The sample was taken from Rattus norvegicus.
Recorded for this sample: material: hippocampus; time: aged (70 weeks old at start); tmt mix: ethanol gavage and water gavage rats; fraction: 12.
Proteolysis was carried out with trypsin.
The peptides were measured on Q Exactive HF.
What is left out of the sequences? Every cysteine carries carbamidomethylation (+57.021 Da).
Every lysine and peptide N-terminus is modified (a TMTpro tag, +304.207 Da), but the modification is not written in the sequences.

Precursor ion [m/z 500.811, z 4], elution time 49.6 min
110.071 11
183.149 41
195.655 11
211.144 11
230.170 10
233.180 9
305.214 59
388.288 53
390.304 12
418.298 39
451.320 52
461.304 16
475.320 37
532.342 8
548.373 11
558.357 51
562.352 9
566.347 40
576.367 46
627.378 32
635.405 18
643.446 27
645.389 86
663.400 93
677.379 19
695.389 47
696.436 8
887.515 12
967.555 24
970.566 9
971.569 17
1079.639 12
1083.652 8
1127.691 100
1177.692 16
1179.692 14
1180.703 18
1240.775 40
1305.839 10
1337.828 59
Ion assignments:
451.320 → y1
566.347 → y2
695.389 → y3
1127.691 → y4
1240.775 → y5
1337.828 → y6
418.298 → b1
475.320 → b2
576.367 → b3
663.400 → b4
1305.839 → b7
677.379 → y3-H2O
558.357 → b3-H2O
645.389 → b4-H2O
390.304 → a1
548.373 → a3
635.405 → a4
183.149 → int PL-CO
211.144 → int PL
562.352 → int KE
643.446 → int PLK
887.515 → int PLKED
305.214 → tag ion
Putative IDs:
#1 IGTSPLKEDK [99%]
Modified residues: only the fixed ones
Chemical formula: C71[13C]21H157N15[15N]6O26
Calculated mass: 1999.2135 Da
Explained intensity: 77%
Backbone bonds with an ion: 9 of 9
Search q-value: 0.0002
Source protein: Inositol 1,4,5-trisphosphate-gated calcium channel ITPR1 (Itpr1, P29994)
Observed mass: 1999.215 Da
Order not fixed by the main ion series: none